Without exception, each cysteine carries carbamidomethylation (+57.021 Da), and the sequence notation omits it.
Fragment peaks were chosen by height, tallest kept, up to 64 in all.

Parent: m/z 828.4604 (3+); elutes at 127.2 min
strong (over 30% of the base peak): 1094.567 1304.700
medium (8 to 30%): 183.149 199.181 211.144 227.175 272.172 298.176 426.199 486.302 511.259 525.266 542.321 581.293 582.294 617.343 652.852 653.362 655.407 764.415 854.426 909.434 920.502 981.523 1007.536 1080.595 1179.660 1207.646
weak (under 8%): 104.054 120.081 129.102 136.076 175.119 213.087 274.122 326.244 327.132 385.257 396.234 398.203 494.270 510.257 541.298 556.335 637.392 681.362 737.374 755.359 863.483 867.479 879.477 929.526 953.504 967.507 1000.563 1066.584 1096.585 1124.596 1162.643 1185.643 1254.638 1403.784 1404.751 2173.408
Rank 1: ILVTDLPDNVVPISSGVFMTLPR
Conf.: near certain
Close rivals: none in contention
Modifications: none; Formula: C113H187N27O33S; Mass error: +3.6 ppm; Cleavages seen: 20 of 22; Observed mass: 2482.359 Da; Stretches of unproven order: T4-D5, P7-D8
Marked peaks:
104.054: imm(M)
120.081: imm(F)
175.119: y1
183.149: int(LP-CO)
199.181: a2
211.144: int(LP)
213.087: int(PD)
227.175: b2
272.172: y2
298.176: int(PIS)
326.244: b3
327.132: int(PDN)
385.257: y3
426.199: int(PDNV)
486.302: y4
525.266: int(PDNVV)
541.298: int(PISSGV)
542.321: b5
617.343: y5
637.392: b6-H2O
652.852: y12^2+
655.407: b6
764.415: y6
863.483: y7
867.479: b8
920.502: y8
981.523: b9
1007.536: y9
1080.595: b10
1094.567: y10
1162.643: b11-NH3
1179.660: b11
1185.643: y22^2+
1207.646: y11
1304.700: y12
1403.784: y13

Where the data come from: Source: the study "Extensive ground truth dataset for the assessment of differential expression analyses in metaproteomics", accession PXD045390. Protease used: trypsin. Acquired on Orbitrap Exploris 480 with HCD.